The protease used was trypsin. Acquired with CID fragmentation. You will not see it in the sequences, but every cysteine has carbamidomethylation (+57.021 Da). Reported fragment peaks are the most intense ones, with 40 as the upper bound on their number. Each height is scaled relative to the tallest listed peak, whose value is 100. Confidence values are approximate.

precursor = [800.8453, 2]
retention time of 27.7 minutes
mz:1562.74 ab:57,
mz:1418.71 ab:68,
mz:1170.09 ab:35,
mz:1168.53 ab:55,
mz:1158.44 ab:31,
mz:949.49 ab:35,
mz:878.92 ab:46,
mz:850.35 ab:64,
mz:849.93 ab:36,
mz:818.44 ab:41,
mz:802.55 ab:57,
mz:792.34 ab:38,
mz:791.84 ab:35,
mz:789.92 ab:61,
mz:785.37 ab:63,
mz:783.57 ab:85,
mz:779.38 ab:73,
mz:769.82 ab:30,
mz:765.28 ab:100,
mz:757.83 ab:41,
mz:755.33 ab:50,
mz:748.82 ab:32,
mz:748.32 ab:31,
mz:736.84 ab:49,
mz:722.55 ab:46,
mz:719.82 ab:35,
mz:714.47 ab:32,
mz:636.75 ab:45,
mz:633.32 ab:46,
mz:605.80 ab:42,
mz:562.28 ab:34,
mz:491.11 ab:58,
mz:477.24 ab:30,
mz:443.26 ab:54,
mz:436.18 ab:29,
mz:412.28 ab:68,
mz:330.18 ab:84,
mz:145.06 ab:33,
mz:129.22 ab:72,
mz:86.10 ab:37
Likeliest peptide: unassigned